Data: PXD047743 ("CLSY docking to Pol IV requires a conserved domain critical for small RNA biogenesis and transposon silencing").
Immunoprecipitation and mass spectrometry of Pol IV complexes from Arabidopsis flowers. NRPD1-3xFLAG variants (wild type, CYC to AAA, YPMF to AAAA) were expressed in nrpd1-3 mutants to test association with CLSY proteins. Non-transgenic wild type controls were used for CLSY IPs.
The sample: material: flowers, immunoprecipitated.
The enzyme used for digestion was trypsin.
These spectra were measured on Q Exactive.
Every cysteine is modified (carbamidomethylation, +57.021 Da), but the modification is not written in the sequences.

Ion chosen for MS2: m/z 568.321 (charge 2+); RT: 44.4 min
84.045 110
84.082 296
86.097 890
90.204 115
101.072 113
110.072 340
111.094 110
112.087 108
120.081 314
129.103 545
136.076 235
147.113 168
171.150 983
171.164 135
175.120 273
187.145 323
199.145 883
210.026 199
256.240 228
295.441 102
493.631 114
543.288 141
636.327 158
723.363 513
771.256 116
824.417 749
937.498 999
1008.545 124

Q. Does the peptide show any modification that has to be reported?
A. Modifications to report: none.

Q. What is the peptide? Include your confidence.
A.
* VVLTSSSSTVR 0.99

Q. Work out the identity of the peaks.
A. [(86.097, "immonium L/I"), (112.087, "immonium R-NH3"), (171.150, "a2"), (175.120, "y1"), (199.145, "b2"), (636.327, "y6"), (723.363, "y7"), (824.417, "y8"), (937.498, "y9")]